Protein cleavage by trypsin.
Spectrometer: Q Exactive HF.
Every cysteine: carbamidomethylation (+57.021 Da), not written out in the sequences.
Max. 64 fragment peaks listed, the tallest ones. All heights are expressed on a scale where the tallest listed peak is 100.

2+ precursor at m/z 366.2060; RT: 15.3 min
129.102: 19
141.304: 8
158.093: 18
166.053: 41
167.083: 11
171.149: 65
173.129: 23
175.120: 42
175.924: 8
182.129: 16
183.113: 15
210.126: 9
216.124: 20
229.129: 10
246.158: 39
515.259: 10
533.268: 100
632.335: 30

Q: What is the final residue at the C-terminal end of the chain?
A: It is arginine (R).

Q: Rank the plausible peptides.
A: VVGTEAR
Match probability: 99%
Alternatives: n/a

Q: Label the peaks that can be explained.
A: y1 at 175.120 | y2 at 246.158 | y5 at 533.268 | y6 at 632.335 | y1-NH3 at 158.093 | y2-NH3 at 229.129 | y5-H2O at 515.259 | a2 at 171.149

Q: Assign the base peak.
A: At m/z 533.268: y5, corresponding to the last 5 residues (GTEAR), charge 1+.

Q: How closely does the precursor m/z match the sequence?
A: Error +0.1 ppm vs. calculated m/z 366.2060.